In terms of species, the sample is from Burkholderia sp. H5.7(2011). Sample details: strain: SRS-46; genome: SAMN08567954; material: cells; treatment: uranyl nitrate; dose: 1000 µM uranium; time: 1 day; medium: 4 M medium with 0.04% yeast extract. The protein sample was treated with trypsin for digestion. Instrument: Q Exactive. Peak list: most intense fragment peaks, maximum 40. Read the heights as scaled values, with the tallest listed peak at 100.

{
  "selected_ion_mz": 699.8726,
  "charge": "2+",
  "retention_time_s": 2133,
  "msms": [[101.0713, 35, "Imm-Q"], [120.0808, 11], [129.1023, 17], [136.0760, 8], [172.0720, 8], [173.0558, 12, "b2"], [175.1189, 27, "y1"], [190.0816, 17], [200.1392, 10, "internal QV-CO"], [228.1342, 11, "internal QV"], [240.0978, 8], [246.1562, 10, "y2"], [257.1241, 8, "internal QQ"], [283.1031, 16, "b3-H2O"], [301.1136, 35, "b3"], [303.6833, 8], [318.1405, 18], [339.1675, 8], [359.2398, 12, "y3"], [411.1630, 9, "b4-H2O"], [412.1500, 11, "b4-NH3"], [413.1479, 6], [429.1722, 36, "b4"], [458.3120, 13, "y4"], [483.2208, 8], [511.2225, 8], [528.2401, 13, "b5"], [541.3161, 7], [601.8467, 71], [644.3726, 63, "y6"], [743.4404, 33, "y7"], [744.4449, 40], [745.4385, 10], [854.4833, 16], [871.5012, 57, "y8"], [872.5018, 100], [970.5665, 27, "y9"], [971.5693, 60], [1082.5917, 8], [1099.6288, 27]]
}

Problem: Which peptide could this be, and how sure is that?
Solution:
1. DGQQVQVGEVLAR [99%]